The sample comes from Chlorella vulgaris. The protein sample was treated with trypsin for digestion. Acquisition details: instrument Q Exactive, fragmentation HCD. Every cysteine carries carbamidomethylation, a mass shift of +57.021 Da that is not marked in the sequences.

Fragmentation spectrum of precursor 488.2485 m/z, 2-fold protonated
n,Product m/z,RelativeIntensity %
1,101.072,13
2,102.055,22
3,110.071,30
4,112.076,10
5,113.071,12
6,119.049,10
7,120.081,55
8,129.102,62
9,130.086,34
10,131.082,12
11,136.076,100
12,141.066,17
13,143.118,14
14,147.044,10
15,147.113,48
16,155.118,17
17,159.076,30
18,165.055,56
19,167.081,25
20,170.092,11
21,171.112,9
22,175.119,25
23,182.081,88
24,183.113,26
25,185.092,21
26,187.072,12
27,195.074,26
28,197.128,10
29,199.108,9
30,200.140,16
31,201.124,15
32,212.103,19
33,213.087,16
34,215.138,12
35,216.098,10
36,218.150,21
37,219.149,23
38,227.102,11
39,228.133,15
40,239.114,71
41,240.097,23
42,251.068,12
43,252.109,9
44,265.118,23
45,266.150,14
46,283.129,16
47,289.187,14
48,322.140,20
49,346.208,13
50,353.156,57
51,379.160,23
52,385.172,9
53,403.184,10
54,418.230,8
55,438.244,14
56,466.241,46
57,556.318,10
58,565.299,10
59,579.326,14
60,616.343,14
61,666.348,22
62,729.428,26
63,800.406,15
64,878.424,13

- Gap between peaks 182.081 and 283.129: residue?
  Between the peaks lies a gap of 101.048, matching threonine (T), for which the residue mass is 101.048.

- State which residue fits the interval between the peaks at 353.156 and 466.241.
  A gap of 113.085 fits leucine or isoleucine (L/I), residue mass 113.084.

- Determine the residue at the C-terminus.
  Y = tyrosine.

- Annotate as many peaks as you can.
  182.08 [y1], 283.13 [y2], 239.11 [b2], 353.16 [b3], 466.24 [b4], 579.33 [b5], 265.12 [y2-18], 322.14 [y3-18], 379.16 [y4-18], 438.24 [a4], 216.10 [int. GGT], 228.13 [int. LGG], 110.07 [imm(H)], 136.08 [imm(Y)]

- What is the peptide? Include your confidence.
  THNILGGTY
Match confidence: very high

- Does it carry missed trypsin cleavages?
  No, none.

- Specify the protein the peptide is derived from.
  Chlorophyll a-b binding protein, chloroplastic (D9Q98_005970, A0A9D4TWM0), residues 239 to 247.

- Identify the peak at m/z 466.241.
  The peak at m/z 466.241 is assigned to b4, which represents the first 4 residues (THNI), charge 1+.